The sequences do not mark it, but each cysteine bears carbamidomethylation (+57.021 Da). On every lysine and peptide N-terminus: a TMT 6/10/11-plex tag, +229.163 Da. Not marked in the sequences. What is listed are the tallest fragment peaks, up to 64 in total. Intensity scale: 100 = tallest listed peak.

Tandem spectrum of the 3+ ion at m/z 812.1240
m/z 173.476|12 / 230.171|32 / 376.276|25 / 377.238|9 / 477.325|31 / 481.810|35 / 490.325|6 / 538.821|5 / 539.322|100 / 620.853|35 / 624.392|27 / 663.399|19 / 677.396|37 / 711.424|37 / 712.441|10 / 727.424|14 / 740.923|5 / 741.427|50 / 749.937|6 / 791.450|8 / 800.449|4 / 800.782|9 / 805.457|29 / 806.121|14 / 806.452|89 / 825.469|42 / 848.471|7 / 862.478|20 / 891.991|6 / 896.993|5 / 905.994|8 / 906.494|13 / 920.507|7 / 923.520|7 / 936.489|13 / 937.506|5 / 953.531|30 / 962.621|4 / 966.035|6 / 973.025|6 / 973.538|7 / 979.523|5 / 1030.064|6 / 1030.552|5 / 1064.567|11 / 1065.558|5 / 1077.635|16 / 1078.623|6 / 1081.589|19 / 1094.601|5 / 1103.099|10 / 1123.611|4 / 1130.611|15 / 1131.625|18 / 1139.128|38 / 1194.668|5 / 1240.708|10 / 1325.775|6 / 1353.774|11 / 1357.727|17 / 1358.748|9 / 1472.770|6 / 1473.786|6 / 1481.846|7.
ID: FIKDDYLQQNSFTK (prob. 0.99)
Formula: C104[13C]12H179N22[15N]3O31
Calculated monoisotopic mass: 2433.3512 Da
Source protein: H(+)-transporting two-sector ATPase (CHLRE_10g461050v5, A8I164)
Measured neutral mass: 2433.350 Da
Assigned peaks:
| m/z | ion |
|---|---|
| 539.322 | b5 2+ |
| 806.452 | parent-NH3 3+ |
| 741.427 | b8 2+ |
| 825.469 | y5 |
| 711.424 | y4 |
| 677.396 | b7 2+ |
| 481.810 | b4 2+ |
| 620.853 | b6 2+ |
| 230.171 | tag ion |
| 477.325 | y2 |
| 953.531 | y6 |
| 805.457 | b9 2+ |
| 624.392 | y3 |
| 376.276 | y1 |
| 862.478 | b10 2+ |
| 1081.589 | y7 |
| 1357.727 | y9 |
| 1077.635 | b5 |
| 806.121 | parent-H2O 3+ |
| 906.494 | b11 2+ isotope |
| 936.489 | y6-NH3 |
| 1353.774 | b7 |
| 1064.567 | y7-NH3 |
| 1240.708 | b6 |
| 377.238 | b1 |
| 905.994 | b11 2+ |
| 1481.846 | b8 |
| 1030.064 | b13 2+ |
| 1472.770 | y10 |
| 490.325 | b2 |
| 973.025 | y12 2+ |
| 896.993 | b11-H2O 2+ |
| 1194.668 | y8 |
| 979.523 | b12 2+ |
| 962.621 | b4 |

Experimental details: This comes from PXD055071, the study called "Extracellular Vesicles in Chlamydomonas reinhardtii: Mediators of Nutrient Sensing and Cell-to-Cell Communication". The biological source of the sample is Chlamydomonas reinhardtii. Recorded for this sample: material: extracellular vesicles from culture medium. Proteolysis: trypsin. Instrument and fragmentation method: Orbitrap Fusion, HCD.